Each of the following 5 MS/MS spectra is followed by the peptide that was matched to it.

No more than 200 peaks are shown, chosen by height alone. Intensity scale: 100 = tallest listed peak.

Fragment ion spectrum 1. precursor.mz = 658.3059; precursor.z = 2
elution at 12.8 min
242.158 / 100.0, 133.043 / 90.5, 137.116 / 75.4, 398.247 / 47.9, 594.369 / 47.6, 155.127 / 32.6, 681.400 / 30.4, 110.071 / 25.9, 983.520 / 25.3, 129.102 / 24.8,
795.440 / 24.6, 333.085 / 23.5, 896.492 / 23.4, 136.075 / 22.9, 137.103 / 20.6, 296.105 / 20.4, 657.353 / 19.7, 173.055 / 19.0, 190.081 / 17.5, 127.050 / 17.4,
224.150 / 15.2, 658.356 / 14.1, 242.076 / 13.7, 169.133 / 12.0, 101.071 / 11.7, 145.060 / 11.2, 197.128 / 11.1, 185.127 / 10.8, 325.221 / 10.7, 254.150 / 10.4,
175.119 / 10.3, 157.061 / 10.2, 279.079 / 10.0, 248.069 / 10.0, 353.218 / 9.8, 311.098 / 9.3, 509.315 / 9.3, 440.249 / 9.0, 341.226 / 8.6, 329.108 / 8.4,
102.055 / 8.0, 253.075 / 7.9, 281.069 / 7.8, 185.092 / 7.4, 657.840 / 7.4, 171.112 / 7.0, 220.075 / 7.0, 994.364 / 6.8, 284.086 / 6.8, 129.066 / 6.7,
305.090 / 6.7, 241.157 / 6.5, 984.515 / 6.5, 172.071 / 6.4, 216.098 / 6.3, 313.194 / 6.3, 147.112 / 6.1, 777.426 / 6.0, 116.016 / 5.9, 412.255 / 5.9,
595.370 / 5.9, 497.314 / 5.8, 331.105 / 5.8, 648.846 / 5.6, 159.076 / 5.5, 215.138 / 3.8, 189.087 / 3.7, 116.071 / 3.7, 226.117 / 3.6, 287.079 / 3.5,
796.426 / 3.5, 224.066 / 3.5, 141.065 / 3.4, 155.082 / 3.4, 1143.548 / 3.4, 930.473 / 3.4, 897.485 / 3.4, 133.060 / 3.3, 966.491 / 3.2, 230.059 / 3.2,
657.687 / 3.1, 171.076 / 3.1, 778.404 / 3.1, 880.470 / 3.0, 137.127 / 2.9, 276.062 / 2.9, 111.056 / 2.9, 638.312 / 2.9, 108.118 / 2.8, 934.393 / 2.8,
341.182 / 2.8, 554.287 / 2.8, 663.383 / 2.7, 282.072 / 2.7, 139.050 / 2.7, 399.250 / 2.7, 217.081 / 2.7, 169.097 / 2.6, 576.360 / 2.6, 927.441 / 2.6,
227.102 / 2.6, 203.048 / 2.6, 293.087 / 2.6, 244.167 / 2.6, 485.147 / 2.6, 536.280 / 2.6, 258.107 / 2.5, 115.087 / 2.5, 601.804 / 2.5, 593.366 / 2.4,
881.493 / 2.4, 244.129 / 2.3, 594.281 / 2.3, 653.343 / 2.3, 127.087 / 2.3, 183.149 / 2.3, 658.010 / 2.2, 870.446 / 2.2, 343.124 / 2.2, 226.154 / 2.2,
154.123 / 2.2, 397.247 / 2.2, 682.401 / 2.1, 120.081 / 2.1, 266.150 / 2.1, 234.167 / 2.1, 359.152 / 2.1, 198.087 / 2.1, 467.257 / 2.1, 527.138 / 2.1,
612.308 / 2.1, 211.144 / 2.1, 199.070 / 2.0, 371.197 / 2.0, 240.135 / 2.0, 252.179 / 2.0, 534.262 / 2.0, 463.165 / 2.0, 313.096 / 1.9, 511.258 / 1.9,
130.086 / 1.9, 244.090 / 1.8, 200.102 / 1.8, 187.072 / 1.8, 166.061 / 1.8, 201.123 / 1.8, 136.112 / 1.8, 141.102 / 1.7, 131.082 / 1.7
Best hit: GDC[+57.0215]STNSPVGVSK[+8.0142] (very high)
PTMs: carbamidomethylation on C3 and a heavy SILAC label on K13
Molecular formula: C45[13C]6H86N14[15N]2O22S
Precursor error: +0.5 ppm
Explained intensity: 51%
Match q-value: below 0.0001
Fragment ions:
  155.127 y1
  242.158 y2
  341.226 y3
  398.247 y4
  497.314 y5
  594.369 y6
  681.400 y7
  795.440 y8
  896.492 y9
  983.520 y10
  1143.548 y11
  173.055 b2
  333.085 b3
  137.116 y1-H2O
  224.150 y2-H2O
  576.360 y6-H2O
  663.383 y7-H2O
  777.426 y8-H2O
  966.491 y10-NH3
  145.060 a2
  305.090 a3
  226.117 int. GVS-H2O
  244.129 int. GVS
  254.150 int. PVG
  341.182 int. SPVG
  353.218 int. PVGV
  440.249 int. PVGVS
  133.043 imm. C(cam)
  399.250 y4 13C
  595.370 y6 13C
  682.401 y7 13C
  984.515 y10 13C

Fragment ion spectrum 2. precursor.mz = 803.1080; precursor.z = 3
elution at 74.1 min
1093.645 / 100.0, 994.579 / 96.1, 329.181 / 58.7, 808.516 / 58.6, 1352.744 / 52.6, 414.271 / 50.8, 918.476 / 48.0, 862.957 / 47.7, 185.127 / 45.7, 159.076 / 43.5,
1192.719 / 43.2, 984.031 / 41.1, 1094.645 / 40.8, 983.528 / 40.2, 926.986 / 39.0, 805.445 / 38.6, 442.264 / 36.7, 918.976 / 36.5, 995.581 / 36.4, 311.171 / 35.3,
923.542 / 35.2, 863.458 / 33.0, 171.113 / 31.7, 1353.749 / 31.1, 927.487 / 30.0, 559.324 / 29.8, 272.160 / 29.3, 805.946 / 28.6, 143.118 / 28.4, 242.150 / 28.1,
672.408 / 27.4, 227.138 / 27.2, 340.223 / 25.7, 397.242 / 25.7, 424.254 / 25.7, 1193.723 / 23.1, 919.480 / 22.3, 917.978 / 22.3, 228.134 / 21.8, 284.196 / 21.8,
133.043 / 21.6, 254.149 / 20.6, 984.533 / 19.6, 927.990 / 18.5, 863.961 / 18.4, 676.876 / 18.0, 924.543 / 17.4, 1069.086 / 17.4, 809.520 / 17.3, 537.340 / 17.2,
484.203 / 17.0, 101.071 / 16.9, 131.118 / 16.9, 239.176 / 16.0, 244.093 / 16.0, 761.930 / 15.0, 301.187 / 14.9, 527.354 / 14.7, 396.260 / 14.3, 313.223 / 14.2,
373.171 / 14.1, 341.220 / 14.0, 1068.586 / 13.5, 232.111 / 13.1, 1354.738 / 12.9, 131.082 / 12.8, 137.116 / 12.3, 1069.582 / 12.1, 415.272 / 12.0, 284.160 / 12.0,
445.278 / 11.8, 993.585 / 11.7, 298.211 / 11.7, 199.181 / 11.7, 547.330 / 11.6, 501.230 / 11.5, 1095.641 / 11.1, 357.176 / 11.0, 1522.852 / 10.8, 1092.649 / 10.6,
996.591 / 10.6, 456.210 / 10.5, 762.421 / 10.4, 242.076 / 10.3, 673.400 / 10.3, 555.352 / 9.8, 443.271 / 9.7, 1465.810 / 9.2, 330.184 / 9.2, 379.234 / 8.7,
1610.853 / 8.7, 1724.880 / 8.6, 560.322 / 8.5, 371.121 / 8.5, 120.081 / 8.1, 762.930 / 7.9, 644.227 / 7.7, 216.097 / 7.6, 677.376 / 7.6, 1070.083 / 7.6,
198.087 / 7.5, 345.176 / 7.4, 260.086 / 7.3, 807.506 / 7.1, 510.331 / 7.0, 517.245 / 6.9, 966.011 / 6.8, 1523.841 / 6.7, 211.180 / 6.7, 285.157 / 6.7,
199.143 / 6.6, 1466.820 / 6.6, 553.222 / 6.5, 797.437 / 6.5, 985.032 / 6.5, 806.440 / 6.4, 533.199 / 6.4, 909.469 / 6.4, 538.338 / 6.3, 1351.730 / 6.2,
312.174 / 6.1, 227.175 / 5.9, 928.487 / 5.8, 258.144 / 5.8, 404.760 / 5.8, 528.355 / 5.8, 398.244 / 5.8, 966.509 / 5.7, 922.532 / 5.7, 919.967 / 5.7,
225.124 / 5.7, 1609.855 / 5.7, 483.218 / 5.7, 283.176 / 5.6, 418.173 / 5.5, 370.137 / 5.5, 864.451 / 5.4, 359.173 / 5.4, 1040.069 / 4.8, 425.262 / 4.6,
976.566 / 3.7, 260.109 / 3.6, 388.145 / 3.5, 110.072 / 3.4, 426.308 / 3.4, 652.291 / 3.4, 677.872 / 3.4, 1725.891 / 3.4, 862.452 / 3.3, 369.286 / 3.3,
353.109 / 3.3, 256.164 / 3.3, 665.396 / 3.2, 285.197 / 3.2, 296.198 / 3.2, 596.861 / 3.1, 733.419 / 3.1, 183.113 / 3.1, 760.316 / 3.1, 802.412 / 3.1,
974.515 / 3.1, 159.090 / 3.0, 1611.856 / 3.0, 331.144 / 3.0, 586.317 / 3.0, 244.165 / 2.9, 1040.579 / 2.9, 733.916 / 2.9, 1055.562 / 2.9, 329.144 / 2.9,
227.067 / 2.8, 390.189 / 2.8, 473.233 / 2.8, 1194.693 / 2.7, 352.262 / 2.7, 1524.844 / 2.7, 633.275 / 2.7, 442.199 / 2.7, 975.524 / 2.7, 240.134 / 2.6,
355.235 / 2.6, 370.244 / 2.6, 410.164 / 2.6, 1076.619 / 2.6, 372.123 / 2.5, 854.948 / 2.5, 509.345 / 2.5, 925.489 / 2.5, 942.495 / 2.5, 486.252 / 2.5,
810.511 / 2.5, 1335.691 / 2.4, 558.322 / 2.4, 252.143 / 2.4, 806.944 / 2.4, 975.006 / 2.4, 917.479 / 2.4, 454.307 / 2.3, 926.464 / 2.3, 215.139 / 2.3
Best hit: TGLGLLQDSGLC[+57.0215]VVADK[+8.0142]LNFIR[+10.0083] (very high)
PTMs: carbamidomethylation on C12, a heavy SILAC label on K17 and a heavy SILAC label on R22
Molecular formula: C93[13C]12H177N23[15N]6O32S
Precursor error: -1.6 ppm
Explained intensity: 78%
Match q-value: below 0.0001
Fragment ions:
  185.127 y1
  298.211 y2
  445.278 y3
  559.324 y4
  672.408 y5
  808.516 y6
  404.760 y6²⁺
  923.542 y7
  994.579 y8
  1093.645 y9
  547.330 y9²⁺
  1192.719 y10
  596.861 y10²⁺
  1352.744 y11
  676.876 y11²⁺
  733.419 y12²⁺
  1522.852 y13
  761.930 y13²⁺
  805.445 y14²⁺
  862.957 y15²⁺
  926.986 y16²⁺
  983.528 y17²⁺
  1040.069 y18²⁺
  1068.586 y19²⁺
  159.076 b2
  272.160 b3
  329.181 b4
  442.264 b5
  555.352 b6
  942.495 b10
  1055.562 b11
  976.566 y8-H2O
  1076.619 y9-NH3
  917.978 y16-H2O²⁺
  918.476 y16-NH3²⁺
  974.515 y17-H2O²⁺
  254.149 b3-H2O
  311.171 b4-H2O
  424.254 b5-H2O
  537.340 b6-H2O
  665.396 b7-H2O
  131.082 a2
  244.165 a3
  301.187 a4
  414.271 a5
  527.354 a6
  797.437 p-NH3³⁺
  143.118 int. GL-CO
  171.113 int. GL
  199.143 int. VV
  199.181 int. LL-CO
  216.097 int. QD-CO
  227.175 int. LL
  228.134 int. LN
  240.134 int. SGL-H2O
  242.076 int. DSG-H2O
  242.150 int. LQ
  244.093 int. QD
  252.143 int. DK[+8.0142]
  258.144 int. SGL
  260.086 int. DSG
  284.196 int. LGL
  331.144 int. GLC[+57.0215]
  341.220 int. GLGL
  355.235 int. LLQ
  357.176 int. LQD
  359.173 int. C[+57.0215]VV
  373.171 int. DSGL
  388.145 int. QDSG
  418.173 int. SGLC[+57.0215]
  101.071 imm. Q
  120.081 imm. F
  133.043 imm. C(cam)
  285.197 int. LGL 13C
  312.174 b4-H2O 13C
  330.184 b4 13C
  415.272 a5 13C
  425.262 b5-H2O 13C
  443.271 b5 13C
  528.355 a6 13C
  538.338 b6-H2O 13C
  560.322 y4 13C
  677.376 y11²⁺ 13C
  677.872 y11²⁺ 13C2
  733.916 y12²⁺ 13C
  805.946 y14²⁺ 13C
  809.520 y6 13C
  863.458 y15²⁺ 13C
  863.961 y15²⁺ 13C2
  918.976 y16-NH3²⁺ 13C
  919.480 y16-NH3²⁺ 13C2
  924.543 y7 13C
  927.487 y16²⁺ 13C
  927.990 y16²⁺ 13C2
  928.487 y16²⁺ 13C3
  984.031 y17²⁺ 13C
  984.533 y17²⁺ 13C2
  985.032 y17²⁺ 13C3
  995.581 y8 13C
  996.591 y8 13C2
  1040.579 y18²⁺ 13C
  1069.086 y19²⁺ 13C
  1069.582 y19²⁺ 13C2
  1070.083 y19²⁺ 13C3
  1094.645 y9 13C
  1095.641 y9 13C2
  1193.723 y10 13C
  1353.749 y11 13C

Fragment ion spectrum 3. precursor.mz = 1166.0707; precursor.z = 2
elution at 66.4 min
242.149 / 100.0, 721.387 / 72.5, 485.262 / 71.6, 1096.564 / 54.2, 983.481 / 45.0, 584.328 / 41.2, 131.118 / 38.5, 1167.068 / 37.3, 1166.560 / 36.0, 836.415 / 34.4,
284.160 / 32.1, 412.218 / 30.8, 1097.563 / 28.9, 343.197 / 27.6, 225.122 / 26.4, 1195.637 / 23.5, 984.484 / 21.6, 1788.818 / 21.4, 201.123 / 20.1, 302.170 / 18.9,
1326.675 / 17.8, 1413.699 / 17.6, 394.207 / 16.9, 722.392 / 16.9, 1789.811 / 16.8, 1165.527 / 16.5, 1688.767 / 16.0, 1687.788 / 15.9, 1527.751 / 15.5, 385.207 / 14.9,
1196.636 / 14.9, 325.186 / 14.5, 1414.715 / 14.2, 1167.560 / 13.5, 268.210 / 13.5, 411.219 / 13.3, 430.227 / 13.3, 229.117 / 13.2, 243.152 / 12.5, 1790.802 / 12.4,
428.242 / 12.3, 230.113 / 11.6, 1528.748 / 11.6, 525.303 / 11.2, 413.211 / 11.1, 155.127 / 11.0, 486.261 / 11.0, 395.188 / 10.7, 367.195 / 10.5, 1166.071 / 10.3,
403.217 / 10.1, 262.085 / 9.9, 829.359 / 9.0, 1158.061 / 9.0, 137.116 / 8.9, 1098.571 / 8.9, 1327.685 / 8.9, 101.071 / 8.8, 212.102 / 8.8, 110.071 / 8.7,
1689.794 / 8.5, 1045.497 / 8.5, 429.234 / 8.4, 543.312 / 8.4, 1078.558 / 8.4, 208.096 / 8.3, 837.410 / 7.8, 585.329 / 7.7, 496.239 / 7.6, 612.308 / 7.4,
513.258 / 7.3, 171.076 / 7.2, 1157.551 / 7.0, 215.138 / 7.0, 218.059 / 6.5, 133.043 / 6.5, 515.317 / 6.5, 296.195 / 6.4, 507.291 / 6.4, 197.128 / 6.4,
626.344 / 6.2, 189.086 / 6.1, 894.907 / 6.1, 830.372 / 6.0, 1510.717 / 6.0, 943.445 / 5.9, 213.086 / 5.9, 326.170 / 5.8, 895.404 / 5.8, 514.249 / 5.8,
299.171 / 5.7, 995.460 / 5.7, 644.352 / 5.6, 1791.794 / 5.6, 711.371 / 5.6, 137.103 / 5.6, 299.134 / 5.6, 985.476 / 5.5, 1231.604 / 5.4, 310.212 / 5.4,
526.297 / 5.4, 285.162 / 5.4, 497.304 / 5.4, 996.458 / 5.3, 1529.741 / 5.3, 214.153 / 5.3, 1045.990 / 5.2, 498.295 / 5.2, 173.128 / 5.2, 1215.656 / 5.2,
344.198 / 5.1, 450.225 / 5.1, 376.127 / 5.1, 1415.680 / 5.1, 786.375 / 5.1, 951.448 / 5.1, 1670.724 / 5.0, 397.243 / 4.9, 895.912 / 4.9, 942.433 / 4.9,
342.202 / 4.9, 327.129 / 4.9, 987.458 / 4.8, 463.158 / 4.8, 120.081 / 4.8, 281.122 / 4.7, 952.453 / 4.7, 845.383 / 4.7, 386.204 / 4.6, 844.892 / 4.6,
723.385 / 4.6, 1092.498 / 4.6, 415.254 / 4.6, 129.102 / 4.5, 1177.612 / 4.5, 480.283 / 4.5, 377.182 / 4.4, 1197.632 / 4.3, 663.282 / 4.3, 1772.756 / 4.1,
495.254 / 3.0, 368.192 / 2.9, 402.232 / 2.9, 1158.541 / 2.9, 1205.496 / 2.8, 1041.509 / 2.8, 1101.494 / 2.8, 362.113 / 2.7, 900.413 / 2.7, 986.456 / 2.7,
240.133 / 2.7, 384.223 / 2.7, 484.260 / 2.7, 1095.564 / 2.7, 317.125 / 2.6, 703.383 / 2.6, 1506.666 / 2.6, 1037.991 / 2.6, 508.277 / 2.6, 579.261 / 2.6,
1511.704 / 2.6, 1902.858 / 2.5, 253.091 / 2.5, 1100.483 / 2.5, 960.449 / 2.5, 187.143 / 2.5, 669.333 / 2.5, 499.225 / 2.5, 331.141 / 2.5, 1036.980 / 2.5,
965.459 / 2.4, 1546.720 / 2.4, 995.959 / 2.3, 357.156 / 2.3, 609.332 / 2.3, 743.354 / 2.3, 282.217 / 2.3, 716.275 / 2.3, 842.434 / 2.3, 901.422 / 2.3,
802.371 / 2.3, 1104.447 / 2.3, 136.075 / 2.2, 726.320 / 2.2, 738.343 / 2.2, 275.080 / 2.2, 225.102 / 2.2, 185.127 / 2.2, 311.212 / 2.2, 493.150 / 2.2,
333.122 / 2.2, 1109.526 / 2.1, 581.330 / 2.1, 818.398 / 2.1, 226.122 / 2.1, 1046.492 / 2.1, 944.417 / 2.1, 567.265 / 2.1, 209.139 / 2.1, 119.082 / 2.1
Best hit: LQTSLTC[+57.0215]NSMVLFDHVGC[+57.0215]LK[+8.0142] (very high)
PTMs: carbamidomethylation on C7, carbamidomethylation on C18 and a heavy SILAC label on K20
Molecular formula: C93[13C]6H163N25[15N]2O31S3
Precursor error: -1.9 ppm
Explained intensity: 67%
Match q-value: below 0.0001
Fragment ions:
  155.127 y1
  268.210 y2
  428.242 y3
  485.262 y4
  584.328 y5
  721.387 y6
  836.415 y7
  983.481 y8
  1096.564 y9
  1195.637 y10
  1326.675 y11
  1413.699 y12
  1527.751 y13
  1687.788 y14
  1788.818 y15
  894.907 y15²⁺
  951.448 y16²⁺
  1045.497 y18²⁺
  1109.526 y19²⁺
  242.149 b2
  343.197 b3
  430.227 b4
  543.312 b5
  644.352 b6
  137.116 y1-H2O
  411.219 y3-NH3
  818.398 y7-H2O
  1078.558 y9-H2O
  1177.612 y10-H2O
  1510.717 y13-NH3
  986.456 y17-NH3²⁺
  1036.980 y18-NH3²⁺
  225.122 b2-NH3
  325.186 b3-H2O
  326.170 b3-NH3
  412.218 b4-H2O
  525.303 b5-H2O
  626.344 b6-H2O
  786.375 b7-H2O
  900.413 b8-H2O
  987.458 b9-H2O
  943.445 b17-H2O²⁺
  214.153 a2
  402.232 a4
  515.317 a5
  1157.551 p-NH3²⁺
  1166.071 p²⁺
  171.076 int. TS-H2O
  173.128 int. SL-CO
  187.143 int. LT-CO
  189.086 int. TS
  197.128 int. LT-H2O
  201.123 int. SL
  212.102 int. QT-H2O
  215.138 int. LT
  218.059 int. GC[+57.0215]
  230.113 int. QT
  253.091 int. DH
  262.085 int. TC[+57.0215]
  275.080 int. C[+57.0215]N
  284.160 int. TSL-H2O
  302.170 int. TSL
  317.125 int. VGC[+57.0215]
  331.141 int. GC[+57.0215]L
  333.122 int. NSM
  344.198 int. MVL
  362.113 int. C[+57.0215]NS
  376.127 int. TC[+57.0215]N
  403.217 int. TSLT
  463.158 int. TC[+57.0215]NS
  493.150 int. C[+57.0215]NSM
  499.225 int. FDHV
  101.071 imm. Q
  110.071 imm. H
  120.081 imm. F
  133.043 imm. C(cam)
  243.152 b2 13C
  285.162 int. TSL-H2O 13C
  486.261 y4 13C
  585.329 y5 13C
  722.392 y6 13C
  895.404 y15²⁺ 13C
  895.912 y15²⁺ 13C2
  901.422 b8-H2O 13C
  984.484 y8 13C
  1097.563 y9 13C
  1098.571 y9 13C2
  1158.061 p-NH3²⁺ 13C
  1196.636 y10 13C
  1197.632 y10 13C2
  1327.685 y11 13C
  1528.748 y13 13C
  1529.741 y13 13C2
  1789.811 y15 13C
  1790.802 y15 13C2
  1791.794 y15 13C3

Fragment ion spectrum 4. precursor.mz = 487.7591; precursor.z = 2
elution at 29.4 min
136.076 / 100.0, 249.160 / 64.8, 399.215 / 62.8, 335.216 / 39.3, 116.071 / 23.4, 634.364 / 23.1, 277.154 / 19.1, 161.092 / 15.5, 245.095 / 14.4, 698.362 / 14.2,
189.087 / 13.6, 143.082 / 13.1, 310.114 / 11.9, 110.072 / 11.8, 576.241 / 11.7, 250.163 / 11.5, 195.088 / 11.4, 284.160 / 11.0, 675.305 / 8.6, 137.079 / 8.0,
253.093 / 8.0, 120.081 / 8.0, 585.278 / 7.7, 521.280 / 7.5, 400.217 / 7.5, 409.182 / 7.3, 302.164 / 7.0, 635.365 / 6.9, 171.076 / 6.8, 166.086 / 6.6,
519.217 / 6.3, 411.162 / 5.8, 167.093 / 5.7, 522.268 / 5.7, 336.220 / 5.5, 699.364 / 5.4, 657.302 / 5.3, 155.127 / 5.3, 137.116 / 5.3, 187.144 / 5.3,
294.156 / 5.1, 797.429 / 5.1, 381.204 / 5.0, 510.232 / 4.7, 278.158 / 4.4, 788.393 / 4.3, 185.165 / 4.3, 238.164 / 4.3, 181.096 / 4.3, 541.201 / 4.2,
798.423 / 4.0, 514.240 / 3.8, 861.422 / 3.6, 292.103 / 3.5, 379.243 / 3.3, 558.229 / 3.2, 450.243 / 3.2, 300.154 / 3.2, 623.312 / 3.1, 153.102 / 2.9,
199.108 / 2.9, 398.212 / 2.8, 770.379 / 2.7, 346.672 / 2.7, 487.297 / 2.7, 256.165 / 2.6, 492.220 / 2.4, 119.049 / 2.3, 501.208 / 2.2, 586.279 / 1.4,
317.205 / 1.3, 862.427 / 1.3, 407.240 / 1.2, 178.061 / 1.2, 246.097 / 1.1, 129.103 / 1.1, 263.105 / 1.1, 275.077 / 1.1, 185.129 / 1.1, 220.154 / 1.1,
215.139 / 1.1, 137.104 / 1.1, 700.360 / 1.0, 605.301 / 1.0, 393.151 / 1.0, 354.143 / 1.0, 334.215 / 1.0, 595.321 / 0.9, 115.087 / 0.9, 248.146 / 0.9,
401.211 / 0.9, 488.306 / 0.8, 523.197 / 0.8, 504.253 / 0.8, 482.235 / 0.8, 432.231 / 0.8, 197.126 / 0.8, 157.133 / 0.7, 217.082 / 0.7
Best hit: LYLADPM[+15.9949]K[+8.0142] (very high)
PTMs: oxidation on M7 and a heavy SILAC label on K8
Molecular formula: C38[13C]6H71N7[15N]2O13S
Precursor error: +0.2 ppm
Explained intensity: 60%
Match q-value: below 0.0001
Fragment ions:
  155.127 y1
  302.164 y2
  399.215 y3
  514.240 y4
  585.278 y5
  698.362 y6
  861.422 y7
  277.154 b2
  137.116 y1-H2O
  238.164 y2-CH4SO
  335.216 y3-CH4SO
  381.204 y3-H2O
  450.243 y4-CH4SO
  521.280 y5-CH4SO
  634.364 y6-CH4SO
  797.429 y7-CH4SO
  249.160 a2
  157.133 int. LA-CO
  185.129 int. LA
  245.095 int. PM[+15.9949]
  300.154 int. LAD
  136.076 imm. Y
  137.079 imm. Y 13C
  246.097 int. PM[+15.9949] 13C
  250.163 a2 13C
  278.158 b2 13C
  336.220 y3-CH4SO 13C
  400.217 y3 13C
  586.279 y5 13C
  635.365 y6-CH4SO 13C
  699.364 y6 13C
  862.427 y7 13C

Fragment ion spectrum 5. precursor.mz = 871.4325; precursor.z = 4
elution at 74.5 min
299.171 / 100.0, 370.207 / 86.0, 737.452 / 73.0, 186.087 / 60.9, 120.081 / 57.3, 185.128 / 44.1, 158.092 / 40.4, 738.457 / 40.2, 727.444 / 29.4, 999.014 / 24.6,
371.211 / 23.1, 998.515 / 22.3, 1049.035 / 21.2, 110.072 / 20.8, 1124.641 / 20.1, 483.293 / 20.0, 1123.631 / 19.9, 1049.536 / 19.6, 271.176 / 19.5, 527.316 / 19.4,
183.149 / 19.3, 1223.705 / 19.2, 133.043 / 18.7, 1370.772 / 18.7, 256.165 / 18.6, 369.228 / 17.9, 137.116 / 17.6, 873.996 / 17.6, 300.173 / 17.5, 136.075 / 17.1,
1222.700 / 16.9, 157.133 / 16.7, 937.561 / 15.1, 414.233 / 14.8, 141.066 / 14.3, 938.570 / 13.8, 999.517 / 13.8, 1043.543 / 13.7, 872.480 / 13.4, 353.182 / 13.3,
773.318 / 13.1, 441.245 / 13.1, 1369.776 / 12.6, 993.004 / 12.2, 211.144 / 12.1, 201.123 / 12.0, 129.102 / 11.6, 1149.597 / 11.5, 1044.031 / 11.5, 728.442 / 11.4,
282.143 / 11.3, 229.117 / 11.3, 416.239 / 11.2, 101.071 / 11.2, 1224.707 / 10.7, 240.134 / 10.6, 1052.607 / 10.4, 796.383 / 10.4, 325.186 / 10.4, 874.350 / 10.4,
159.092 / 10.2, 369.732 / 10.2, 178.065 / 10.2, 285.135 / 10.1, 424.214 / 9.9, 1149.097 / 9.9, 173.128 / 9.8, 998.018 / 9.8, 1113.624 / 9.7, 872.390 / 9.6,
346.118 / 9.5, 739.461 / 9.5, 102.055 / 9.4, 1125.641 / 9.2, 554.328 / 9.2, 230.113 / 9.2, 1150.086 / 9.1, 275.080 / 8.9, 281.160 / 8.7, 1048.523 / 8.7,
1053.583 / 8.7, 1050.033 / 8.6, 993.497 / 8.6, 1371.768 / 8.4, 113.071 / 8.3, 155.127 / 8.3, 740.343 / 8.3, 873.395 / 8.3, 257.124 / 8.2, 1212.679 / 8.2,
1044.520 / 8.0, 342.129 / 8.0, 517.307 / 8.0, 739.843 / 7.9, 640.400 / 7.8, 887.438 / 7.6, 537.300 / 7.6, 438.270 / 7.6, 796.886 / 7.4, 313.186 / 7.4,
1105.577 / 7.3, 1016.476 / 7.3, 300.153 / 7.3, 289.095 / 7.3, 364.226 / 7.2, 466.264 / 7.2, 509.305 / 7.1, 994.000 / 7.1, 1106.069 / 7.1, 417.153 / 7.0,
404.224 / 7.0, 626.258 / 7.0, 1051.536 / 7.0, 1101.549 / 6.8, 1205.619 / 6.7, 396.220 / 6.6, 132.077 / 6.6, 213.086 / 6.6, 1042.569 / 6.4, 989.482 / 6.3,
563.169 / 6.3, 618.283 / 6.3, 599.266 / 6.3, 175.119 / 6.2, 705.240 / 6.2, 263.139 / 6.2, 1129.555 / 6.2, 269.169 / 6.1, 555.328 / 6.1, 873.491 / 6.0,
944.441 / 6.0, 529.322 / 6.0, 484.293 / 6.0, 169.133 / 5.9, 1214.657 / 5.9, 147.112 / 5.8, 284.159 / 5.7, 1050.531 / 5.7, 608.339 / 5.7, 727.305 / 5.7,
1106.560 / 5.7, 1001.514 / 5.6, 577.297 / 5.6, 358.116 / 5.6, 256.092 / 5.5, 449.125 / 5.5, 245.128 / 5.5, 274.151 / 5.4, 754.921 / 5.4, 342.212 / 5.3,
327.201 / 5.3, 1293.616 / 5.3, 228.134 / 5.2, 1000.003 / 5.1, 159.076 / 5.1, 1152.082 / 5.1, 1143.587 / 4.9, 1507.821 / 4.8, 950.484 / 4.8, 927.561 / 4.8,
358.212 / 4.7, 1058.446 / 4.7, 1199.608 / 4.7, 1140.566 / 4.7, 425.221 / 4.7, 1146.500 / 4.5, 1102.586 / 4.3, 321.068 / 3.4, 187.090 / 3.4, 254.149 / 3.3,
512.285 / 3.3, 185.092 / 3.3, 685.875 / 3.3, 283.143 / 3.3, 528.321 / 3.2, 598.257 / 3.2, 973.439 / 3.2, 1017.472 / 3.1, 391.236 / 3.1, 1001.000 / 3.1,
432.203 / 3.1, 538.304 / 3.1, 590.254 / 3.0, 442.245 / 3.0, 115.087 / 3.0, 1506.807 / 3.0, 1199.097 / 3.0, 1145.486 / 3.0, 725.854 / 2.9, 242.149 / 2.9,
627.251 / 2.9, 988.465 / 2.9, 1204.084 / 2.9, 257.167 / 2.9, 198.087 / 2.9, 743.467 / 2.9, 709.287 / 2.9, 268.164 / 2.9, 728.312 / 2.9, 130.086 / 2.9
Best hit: NALAIAANC[+57.0215]C[+57.0215]QSITPDEFHFVADSLPLLTQR[+10.0083] (very high)
PTMs: carbamidomethylation on C9, carbamidomethylation on C10 and a heavy SILAC label on R31
Molecular formula: C145[13C]6H238N38[15N]4O48S2
Precursor error: +0.3 ppm
Explained intensity: 58%
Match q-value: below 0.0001
Fragment ions:
  185.128 y1
  313.186 y2
  414.233 y3
  527.316 y4
  640.400 y5
  737.452 y6
  369.228 y6²⁺
  937.561 y8
  1123.631 y10
  1222.700 y11
  1369.776 y12
  998.018 y17²⁺
  796.886 y28⁴⁺
  186.087 b2
  299.171 b3
  370.207 b4
  483.293 b5
  554.328 b6
  396.220 y3-H2O
  509.305 y4-H2O
  281.160 b3-H2O
  282.143 b3-NH3
  353.182 b4-NH3
  466.264 b5-NH3
  537.300 b6-NH3
  608.339 b7-NH3
  158.092 a2
  271.176 a3
  342.212 a4
  173.128 int. SI-CO
  183.149 int. LP-CO
  185.092 int. PD-CO
  201.123 int. SI
  211.144 int. LP
  213.086 int. PD
  230.113 int. TQ
  256.165 int. ALA
  257.124 int. AAN
  275.080 int. NC[+57.0215]
  285.135 int. FH
  289.095 int. C[+57.0215]Q
  321.068 int. C[+57.0215]C[+57.0215]
  327.201 int. AIAA
  342.129 int. PDE
  346.118 int. ANC[+57.0215]
  417.153 int. AANC[+57.0215]
  432.203 int. FHF
  449.125 int. C[+57.0215]C[+57.0215]Q
  563.169 int. NC[+57.0215]C[+57.0215]Q
  626.258 int. PDEFH
  101.071 imm. Q
  102.055 imm. E
  110.072 imm. H
  120.081 imm. F
  133.043 imm. C(cam)
  187.090 b2 13C
  257.167 int. ALA 13C
  300.173 b3 13C
  369.732 y6²⁺ 13C
  371.211 b4 13C
  484.293 b5 13C
  528.321 y4 13C
  538.304 b6-NH3 13C
  555.328 b6 13C
  738.457 y6 13C
  739.461 y6 13C2
  938.570 y8 13C
  998.515 y17²⁺ 13C
  999.014 y17²⁺ 13C2
  999.517 y17²⁺ 13C3
  1124.641 y10 13C
  1125.641 y10 13C2
  1223.705 y11 13C
  1224.707 y11 13C2
  1370.772 y12 13C
  1371.768 y12 13C2

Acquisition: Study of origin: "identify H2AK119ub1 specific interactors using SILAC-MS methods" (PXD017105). This one is from Homo sapiens. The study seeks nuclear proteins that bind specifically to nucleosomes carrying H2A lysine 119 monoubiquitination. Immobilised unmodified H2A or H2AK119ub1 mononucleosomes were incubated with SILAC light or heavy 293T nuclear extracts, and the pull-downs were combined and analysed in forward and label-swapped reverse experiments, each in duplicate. Recorded for this sample: strain: HEK293T; material: nuclear extract pull-down; extract: mononucleosome pull-down, in-gel digest; bait: H2AK119ub1 mononucleosome and unmodified H2A mononucleosome mixed. Proteins were proteolysed with trypsin. How were the spectra acquired? On Q Exactive, using HCD.